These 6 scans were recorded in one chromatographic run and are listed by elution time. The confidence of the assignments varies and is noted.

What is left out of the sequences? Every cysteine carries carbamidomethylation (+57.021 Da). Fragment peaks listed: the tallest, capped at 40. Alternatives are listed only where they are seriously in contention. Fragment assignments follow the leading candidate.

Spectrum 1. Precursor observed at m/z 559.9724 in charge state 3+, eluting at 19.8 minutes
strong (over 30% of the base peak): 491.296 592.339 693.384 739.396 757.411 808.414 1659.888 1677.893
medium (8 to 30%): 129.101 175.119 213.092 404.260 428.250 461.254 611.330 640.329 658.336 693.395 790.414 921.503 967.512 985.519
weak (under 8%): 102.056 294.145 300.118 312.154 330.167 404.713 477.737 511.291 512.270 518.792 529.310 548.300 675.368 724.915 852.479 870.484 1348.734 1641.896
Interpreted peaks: 102.056: a1, 175.119: y1, 312.154: b3-H2O, 330.167: b3, 404.713: y6++, 461.254: y7++, 757.411: b6, 790.414: y6-H2O, 808.414: y6, 921.503: y7, 1348.734: y10
Candidate: EVTKLWLYQARDR [strong]
Explained intensity: 30%
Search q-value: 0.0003
Source protein: SNU114 homolog (E5676_scaffold285G00950, A0A5D3BGV4)
Species: Cucumis melo

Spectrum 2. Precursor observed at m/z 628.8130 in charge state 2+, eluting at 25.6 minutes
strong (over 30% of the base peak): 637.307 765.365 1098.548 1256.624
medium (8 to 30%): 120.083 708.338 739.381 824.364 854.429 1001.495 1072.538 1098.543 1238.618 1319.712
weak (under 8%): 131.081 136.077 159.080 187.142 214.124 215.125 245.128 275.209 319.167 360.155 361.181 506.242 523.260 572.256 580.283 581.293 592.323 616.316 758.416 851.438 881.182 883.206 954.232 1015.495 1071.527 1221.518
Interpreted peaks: 120.083: immonium F, 131.081: a2, 275.209: y2, 360.155: int PFD, 592.323: y5, 854.429: y7, 1001.495: y8, 1098.548: y9, 1256.624: precursor
Candidate: GTPFDFTSEKK [very strong]
Explained intensity: 42%
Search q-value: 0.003

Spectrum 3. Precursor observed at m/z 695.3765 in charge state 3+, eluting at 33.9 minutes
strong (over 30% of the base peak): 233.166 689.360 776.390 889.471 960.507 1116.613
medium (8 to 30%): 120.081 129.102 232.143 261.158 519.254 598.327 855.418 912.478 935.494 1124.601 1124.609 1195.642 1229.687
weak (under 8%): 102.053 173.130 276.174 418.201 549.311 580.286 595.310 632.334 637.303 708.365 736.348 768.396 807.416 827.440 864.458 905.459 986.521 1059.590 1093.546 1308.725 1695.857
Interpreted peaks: 120.081: immonium F, 232.143: y2, 233.166: a2, 261.158: b2, 418.201: y4, 519.254: y5, 598.327: b11++, 632.334: y6, 689.360: y7, 776.390: y8, 889.471: y9, 912.478: y18++, 960.507: y10, 1059.590: y11, 1116.613: y12, 1124.609: b10, 1195.642: b11, 1229.687: y13, 1308.725: b12, 1695.857: y17
Candidate: IFKVDDHIGVAISGLTADGR [very strong]
Explained intensity: 76%
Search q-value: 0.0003
Source protein: Proteasome subunit alpha type (E6C27_scaffold82G005560, A0A5A7VC66)
Species: Cucumis melo

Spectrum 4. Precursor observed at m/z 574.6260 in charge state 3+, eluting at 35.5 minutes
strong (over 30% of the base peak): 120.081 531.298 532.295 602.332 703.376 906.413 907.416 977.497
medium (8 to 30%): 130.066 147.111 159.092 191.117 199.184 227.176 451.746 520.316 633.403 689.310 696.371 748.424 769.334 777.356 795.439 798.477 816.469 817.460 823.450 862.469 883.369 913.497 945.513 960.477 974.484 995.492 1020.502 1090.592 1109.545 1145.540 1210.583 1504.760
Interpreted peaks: 120.081: immonium F, 147.111: y1, 159.092: immonium W, 191.117: a2, 531.298: y4, 602.332: y5, 703.376: y6, 777.356: b6, 816.469: y7, 906.413: b7, 945.513: y8
Candidate: AFDRTWELTAPWTK [strong]
Explained intensity: 32%
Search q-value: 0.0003
Source protein: soluble epoxide hydrolase (E5676_scaffold655G001190, A0A5A7TNE2)
Species: Cucumis melo

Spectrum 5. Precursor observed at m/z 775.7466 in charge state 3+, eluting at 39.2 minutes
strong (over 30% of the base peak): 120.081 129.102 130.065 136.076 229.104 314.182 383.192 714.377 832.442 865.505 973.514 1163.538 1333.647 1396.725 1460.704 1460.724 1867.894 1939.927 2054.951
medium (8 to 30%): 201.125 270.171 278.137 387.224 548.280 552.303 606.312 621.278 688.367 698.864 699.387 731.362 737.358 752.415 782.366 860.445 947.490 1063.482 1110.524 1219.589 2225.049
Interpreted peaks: 314.182: b3, 832.442: y6, 865.505: b8, 1396.725: y12-CH4SO, 1460.724: y12
Candidate: AKNPLDLLPPSSM(ox)ILDDWKR [weak]

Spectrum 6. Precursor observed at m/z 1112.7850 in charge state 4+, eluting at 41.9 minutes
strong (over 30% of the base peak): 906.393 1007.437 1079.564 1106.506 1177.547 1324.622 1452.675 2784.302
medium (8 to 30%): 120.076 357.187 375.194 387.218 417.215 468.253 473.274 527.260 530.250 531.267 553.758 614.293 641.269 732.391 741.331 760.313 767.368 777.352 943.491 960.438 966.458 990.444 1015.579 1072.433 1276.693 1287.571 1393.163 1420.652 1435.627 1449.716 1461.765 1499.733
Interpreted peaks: 357.187: int NNK, 527.260: y4, 553.758: y9++, 614.293: y5, 760.313: y6-NH3, 767.368: y13-H2O++, 777.352: y6, 906.393: y7, 966.458: b8, 1007.437: y8, 1079.564: b9, 1106.506: y9, 1177.547: y10, 1324.622: y11, 1420.652: y25++, 1435.627: y12-NH3, 1452.675: y12, 1461.765: b13, 2784.302: b25
Candidate: KPIGM(ox)FFELPVGEFTVNNKGCEDTGLVQFAVTEYSNHEK [strong]
Explained intensity: 73%
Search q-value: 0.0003
Source protein: Dimeric phloem specific lectin PP2 (E5676_scaffold302G00020, A0A5D3CK31)
Species: Cucumis melo

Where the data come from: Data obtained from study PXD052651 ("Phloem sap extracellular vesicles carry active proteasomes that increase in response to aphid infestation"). The material is from Cucumis melo var. momordica. Sample details: material: phloem sap extracellular vesicles. Peptides were produced with trypsin as the protease. Instrument: TripleTOF 5600.